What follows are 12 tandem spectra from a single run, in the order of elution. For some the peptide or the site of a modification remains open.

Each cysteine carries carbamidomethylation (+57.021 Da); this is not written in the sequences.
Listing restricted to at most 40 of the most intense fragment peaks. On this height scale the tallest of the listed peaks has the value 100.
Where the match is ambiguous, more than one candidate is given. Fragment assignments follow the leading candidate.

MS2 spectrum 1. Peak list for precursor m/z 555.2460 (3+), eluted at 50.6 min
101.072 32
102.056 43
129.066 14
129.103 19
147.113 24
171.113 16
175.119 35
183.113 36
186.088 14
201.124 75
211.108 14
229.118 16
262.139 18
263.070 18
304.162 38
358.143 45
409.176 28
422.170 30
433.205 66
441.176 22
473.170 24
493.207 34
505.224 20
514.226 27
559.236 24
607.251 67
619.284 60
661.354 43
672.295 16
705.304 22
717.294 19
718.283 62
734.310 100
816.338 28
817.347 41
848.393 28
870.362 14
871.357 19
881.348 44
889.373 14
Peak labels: 607.251 -> y5 | 718.283 -> y6-NH3 | 102.056 -> imm(E) | 493.207 -> y4 | 101.072 -> imm(Q) | 422.170 -> y3 | 816.338 -> b8 | 848.393 -> y7 | 559.236 -> b6 | 147.113 -> y1 | 717.294 -> y6-H2O | 129.103 -> y1-H2O | 262.139 -> y2 | 171.113 -> b2
Top hit: LGGSEDEQIQNACDK
Certainty: very high, 99%
Backbone bonds with an ion: 8 of 14; Observed mass: 1662.716 Da

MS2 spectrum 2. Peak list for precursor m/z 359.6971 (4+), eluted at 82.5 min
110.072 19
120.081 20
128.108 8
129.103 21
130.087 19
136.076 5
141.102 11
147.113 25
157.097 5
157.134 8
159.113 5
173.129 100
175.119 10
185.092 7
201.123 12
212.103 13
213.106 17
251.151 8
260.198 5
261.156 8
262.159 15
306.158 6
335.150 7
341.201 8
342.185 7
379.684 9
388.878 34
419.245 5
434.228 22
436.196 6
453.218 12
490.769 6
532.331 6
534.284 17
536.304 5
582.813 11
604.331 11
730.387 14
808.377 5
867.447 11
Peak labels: 173.129 -> a2 | 388.878 -> y10^3 | 147.113 -> y1 | 434.228 -> y7^2 | 129.103 -> y1-H2O | 120.081 -> imm(F) | 130.087 -> y1-NH3 | 110.072 -> imm(H) | 534.284 -> y9^2 | 730.387 -> y6 | 201.123 -> b2 | 582.813 -> y10^2 | 867.447 -> y7 | 251.151 -> internal IH | 185.092 -> internal PS | 490.769 -> y8^2 | 260.198 -> y2 | 536.304 -> y4 | 157.097 -> internal PS-CO
Top hit: SLAPSIHGHEFIK
Certainty: very high, 99%
Backbone bonds with an ion: 9 of 12; Observed mass: 1434.759 Da

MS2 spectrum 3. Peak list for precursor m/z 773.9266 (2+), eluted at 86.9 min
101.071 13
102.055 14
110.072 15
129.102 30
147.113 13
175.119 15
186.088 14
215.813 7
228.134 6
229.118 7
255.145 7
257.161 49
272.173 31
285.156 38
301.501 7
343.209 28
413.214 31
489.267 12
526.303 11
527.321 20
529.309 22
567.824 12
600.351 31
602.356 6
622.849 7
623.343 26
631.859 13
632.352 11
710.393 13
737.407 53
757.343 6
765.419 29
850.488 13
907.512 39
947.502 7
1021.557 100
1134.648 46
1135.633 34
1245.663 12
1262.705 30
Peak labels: 1021.557 -> y10 | 737.407 -> y7 | 257.161 -> a4 | 1134.648 -> y11 | 907.512 -> y9 | 285.156 -> b4 | 272.173 -> y2 | 600.351 -> y6 | 413.214 -> b5 | 1262.705 -> y12 | 765.419 -> precursor-NH3^2 | 343.209 -> y3 | 623.343 -> y12-NH3^2 | 529.309 -> y5 | 110.072 -> imm(H) | 175.119 -> y1 | 186.088 -> b3 | 101.071 -> a2 | 631.859 -> y12^2 | 850.488 -> y8 | 567.824 -> y11^2 | 1245.663 -> y12-NH3 | 526.303 -> b6 | 255.145 -> y2-NH3 | 622.849 -> y12-H2O^2 | 947.502 -> b10 | 228.134 -> internal VQ
Top hit: AGGVQINGLHASVAPR
Certainty: very high, 99%
Backbone bonds with an ion: 12 of 15; Observed mass: 1545.839 Da

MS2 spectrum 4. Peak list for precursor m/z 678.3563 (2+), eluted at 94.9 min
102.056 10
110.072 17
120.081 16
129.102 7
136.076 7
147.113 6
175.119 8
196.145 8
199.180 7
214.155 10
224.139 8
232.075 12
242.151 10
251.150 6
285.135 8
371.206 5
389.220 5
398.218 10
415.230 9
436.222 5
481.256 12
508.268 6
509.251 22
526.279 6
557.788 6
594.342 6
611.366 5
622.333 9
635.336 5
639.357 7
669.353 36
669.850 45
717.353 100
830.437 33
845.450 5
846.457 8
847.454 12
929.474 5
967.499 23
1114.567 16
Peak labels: 717.353 -> y6 | 669.850 -> precursor-NH3^2 | 669.353 -> precursor-H2O^2 | 830.437 -> y7 | 967.499 -> y8 | 509.251 -> b4-NH3 | 110.072 -> imm(H) | 1114.567 -> y9 | 120.081 -> imm(F) | 847.454 -> b7-NH3 | 398.218 -> internal LFH | 242.151 -> b2 | 214.155 -> a2 | 102.056 -> imm(E) | 622.333 -> b5-NH3 | 846.457 -> b7-H2O | 175.119 -> y1 | 285.135 -> internal FH | 224.139 -> b2-H2O | 639.357 -> b5 | 508.268 -> b4-H2O | 251.150 -> internal HL | 526.279 -> b4 | 557.788 -> y9^2 | 371.206 -> b3-H2O | 611.366 -> a5 | 389.220 -> b3
Top hit: QLFHLPQETSR
Certainty: very high, 99%
Backbone bonds with an ion: 5 of 10; Observed mass: 1354.698 Da

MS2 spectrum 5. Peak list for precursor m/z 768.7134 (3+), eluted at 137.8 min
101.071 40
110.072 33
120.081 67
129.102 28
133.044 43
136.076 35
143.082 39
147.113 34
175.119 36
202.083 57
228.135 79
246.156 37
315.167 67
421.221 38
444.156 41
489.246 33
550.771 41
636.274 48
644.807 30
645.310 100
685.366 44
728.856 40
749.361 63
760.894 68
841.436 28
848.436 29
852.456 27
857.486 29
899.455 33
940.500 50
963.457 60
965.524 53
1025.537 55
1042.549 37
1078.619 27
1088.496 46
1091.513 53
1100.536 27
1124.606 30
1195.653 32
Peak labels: 749.361 -> y6 | 963.457 -> y8 | 1091.513 -> y9 | 940.500 -> b8 | 636.274 -> y5 | 685.366 -> y6-CH4SO | 133.044 -> imm(C(cam)) | 550.771 -> b9^2 | 728.856 -> b12^2 | 101.071 -> imm(Q) | 421.221 -> b7^2 | 246.156 -> y2 | 175.119 -> y1 | 899.455 -> b15-H2O^2 | 489.246 -> y4 | 110.072 -> imm(H) | 848.436 -> y7 | 841.436 -> b7 | 1100.536 -> b9
Top hit: ELHHPNIVCLQDVLM[Oxidation]QDAR
Certainty: very high, 99%
Backbone bonds with an ion: 11 of 18; Observed mass: 2303.118 Da

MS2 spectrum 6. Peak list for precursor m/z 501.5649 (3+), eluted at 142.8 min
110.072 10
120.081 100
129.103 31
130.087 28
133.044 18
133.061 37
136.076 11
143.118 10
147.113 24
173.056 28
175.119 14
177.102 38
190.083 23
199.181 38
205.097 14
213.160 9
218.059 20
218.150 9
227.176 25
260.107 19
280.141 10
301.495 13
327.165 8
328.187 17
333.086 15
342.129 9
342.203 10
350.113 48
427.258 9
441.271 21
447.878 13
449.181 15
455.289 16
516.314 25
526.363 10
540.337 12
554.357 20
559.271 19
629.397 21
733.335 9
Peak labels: 120.081 -> imm(F) | 177.102 -> a2 | 129.103 -> y1-H2O | 130.087 -> y1-NH3 | 147.113 -> y1 | 559.271 -> y5 | 205.097 -> b2 | 280.141 -> y5^2 | 733.335 -> y7 | 342.129 -> internal PED | 218.150 -> y2
Top hit: GFGFVDFSSPEDAK
Certainty: high, 90%
Backbone bonds with an ion: 5 of 13; Observed mass: 1501.673 Da

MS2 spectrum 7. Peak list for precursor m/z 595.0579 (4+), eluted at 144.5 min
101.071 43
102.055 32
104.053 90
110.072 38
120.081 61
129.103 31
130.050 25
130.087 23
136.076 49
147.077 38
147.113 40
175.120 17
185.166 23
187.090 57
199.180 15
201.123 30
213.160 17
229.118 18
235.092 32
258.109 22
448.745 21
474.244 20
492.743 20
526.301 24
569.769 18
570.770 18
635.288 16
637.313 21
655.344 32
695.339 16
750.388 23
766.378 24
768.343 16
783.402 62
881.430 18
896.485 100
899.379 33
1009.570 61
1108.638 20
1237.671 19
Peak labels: 896.485 -> y7 | 104.053 -> imm(M) | 783.402 -> y6 | 1009.570 -> y8 | 101.071 -> imm(Q) | 147.113 -> y1 | 110.072 -> imm(H) | 899.379 -> b8 | 235.092 -> a2 | 102.055 -> imm(E) | 655.344 -> y5 | 129.103 -> y1-H2O | 201.123 -> internal EV-CO | 766.378 -> y6-NH3 | 526.301 -> y4 | 185.166 -> internal VI-CO | 130.087 -> y1-NH3 | 258.109 -> internal QE | 448.745 -> y7^2 | 1108.638 -> y9 | 1237.671 -> y10 | 570.770 -> b10^2 | 229.118 -> internal EV | 213.160 -> internal VI | 635.288 -> b11^2
Top hit: MMNTHLGNIQEVILQEHLEK
Certainty: high, 90%
Backbone bonds with an ion: 9 of 19; Observed mass: 2376.202 Da

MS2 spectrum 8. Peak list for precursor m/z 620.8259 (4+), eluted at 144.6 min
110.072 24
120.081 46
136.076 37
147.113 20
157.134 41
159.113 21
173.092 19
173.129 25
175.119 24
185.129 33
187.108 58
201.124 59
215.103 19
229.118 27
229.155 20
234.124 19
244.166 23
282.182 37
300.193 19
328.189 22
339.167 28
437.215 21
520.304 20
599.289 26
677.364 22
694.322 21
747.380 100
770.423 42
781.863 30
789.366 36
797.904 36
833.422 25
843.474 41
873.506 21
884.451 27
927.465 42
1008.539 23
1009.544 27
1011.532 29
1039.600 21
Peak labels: 747.380 -> y13^2 | 201.124 -> b2 | 187.108 -> internal SV | 120.081 -> imm(F) | 927.465 -> y17^2 | 282.182 -> b3-H2O | 797.904 -> y14^2 | 1011.532 -> y9 | 229.118 -> internal LD | 599.289 -> y5 | 833.422 -> y15^2 | 173.129 -> a2 | 110.072 -> imm(H) | 175.119 -> y1 | 328.189 -> internal VLD | 159.113 -> internal SV-CO | 437.215 -> internal HGEL | 300.193 -> b3 | 215.103 -> internal DV | 173.092 -> internal TA
Top hit: ISVLDVSTATPTFHGELIGHTER
Certainty: high, 90%
Backbone bonds with an ion: 9 of 22; Observed mass: 2479.274 Da

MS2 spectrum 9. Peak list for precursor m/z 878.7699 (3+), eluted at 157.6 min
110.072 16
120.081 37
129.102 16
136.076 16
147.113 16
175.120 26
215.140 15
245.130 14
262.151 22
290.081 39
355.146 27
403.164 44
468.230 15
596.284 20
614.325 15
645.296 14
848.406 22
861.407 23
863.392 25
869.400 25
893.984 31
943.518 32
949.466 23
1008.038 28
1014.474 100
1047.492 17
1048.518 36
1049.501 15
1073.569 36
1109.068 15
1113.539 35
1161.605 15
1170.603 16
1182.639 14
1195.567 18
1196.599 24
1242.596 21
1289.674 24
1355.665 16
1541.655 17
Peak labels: 1073.569 -> y19^2 | 943.518 -> y17^2 | 893.984 -> y16^2 | 1008.038 -> y18^2 | 175.120 -> y1 | 110.072 -> imm(H) | 614.325 -> y5 | 1109.068 -> y20^2
Top hit: ENSSAMEVLDSVAHSVHVKPDNLR
Certainty: high, 90%
Backbone bonds with an ion: 7 of 23; Observed mass: 2633.288 Da

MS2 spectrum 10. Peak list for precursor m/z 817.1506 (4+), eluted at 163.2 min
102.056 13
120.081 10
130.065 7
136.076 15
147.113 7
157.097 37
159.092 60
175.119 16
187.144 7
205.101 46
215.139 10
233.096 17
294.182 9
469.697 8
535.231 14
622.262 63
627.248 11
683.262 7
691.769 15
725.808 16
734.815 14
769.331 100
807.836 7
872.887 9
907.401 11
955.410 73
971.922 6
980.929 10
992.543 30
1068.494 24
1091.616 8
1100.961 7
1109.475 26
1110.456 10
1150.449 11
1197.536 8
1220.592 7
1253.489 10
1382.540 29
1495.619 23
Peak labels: 992.543 -> y9 | 136.076 -> imm(Y) | 102.056 -> imm(E) | 120.081 -> imm(F) | 215.139 -> b2 | 294.182 -> y2 | 1091.616 -> y10 | 147.113 -> y1 | 187.144 -> a2
Top hit: LTPPTLEEM[Oxidation]GHCNSVYLSEVGDTQVVVFK
Certainty: low, 55%
Not ruled out: something else [low, 45%]
Observed mass: 3264.573 Da

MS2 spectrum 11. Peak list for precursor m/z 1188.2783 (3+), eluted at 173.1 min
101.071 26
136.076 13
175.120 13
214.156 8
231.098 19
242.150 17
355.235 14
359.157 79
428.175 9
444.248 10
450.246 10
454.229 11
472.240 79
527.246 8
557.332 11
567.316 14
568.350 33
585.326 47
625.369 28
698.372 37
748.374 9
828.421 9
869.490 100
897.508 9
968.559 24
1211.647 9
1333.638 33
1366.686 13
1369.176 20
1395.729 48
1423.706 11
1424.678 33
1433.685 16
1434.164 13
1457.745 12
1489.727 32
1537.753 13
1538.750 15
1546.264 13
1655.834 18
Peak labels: 869.490 -> y8 | 472.240 -> b4 | 359.157 -> b3 | 1395.729 -> y14 | 585.326 -> b5 | 698.372 -> y14^2 | 1333.638 -> y25^2 | 568.350 -> y5 | 1424.678 -> y27-NH3^2 | 1489.727 -> y28^2 | 625.369 -> y6 | 101.071 -> imm(Q) | 968.559 -> y9 | 1369.176 -> y26^2 | 231.098 -> b2 | 1655.834 -> y16 | 242.150 -> internal QL | 567.316 -> b5-H2O | 355.235 -> internal QLI | 136.076 -> imm(Y) | 1546.264 -> y29^2 | 1537.753 -> b29-H2O^2 | 454.229 -> b4-H2O | 557.332 -> a5 | 444.248 -> a4 | 828.421 -> y16^2 | 1211.647 -> y12 | 897.508 -> b8 | 527.246 -> internal PSGADV | 214.156 -> internal QL-CO
Top hit: TEQLIIQAPNSHPDIYSPYPSGADVPFGPPLNK
Certainty: high, 90%
Backbone bonds with an ion: 13 of 32; Observed mass: 3561.813 Da

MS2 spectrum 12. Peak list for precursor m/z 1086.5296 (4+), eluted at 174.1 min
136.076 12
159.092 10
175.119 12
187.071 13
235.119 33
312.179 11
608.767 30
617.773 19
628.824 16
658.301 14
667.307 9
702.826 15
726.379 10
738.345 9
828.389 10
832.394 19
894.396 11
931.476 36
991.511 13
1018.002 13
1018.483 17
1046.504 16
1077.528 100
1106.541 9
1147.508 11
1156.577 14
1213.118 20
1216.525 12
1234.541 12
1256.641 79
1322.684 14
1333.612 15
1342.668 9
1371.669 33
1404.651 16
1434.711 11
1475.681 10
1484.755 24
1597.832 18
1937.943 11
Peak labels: 1256.641 -> y11 | 931.476 -> y8 | 1371.669 -> y12 | 608.767 -> b11-H2O^2 | 1484.755 -> y13 | 1213.118 -> y21^2 | 832.394 -> b7 | 617.773 -> b11^2 | 1597.832 -> y14 | 1404.651 -> b13 | 1046.504 -> y9 | 628.824 -> y11^2 | 1333.612 -> b12 | 702.826 -> b13^2 | 658.301 -> b12-H2O^2 | 1156.577 -> y20^2 | 991.511 -> y17^2 | 187.071 -> internal GE | 136.076 -> imm(Y) | 175.119 -> y1 | 1234.541 -> b11 | 1216.525 -> b11-H2O | 894.396 -> b18-H2O^2 | 312.179 -> y2 | 1147.508 -> b10 | 1434.711 -> y26^2 | 1475.681 -> b14 | 726.379 -> internal PTWIID | 159.092 -> imm(W) | 738.345 -> b14^2 | 667.307 -> b12^2
Top hit: YPSHSFIGEESVAAGEGSILTDNPTWIIDPIDGTTNFVHR
Certainty: high, 90%
Backbone bonds with an ion: 17 of 39; Observed mass: 4342.089 Da

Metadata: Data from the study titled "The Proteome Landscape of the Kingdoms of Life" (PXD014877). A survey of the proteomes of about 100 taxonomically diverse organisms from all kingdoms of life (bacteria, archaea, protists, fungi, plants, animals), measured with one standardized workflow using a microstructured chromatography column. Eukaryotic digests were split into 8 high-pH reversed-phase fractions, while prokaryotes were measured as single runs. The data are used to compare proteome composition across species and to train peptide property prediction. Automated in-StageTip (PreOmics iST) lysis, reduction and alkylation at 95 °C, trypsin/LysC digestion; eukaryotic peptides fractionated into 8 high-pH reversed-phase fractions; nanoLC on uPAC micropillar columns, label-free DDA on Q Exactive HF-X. The sample: organism: Gallus gallus; fraction: high-pH fraction 7. Proteolysis: trypsin. MS/MS fragmentation: HCD.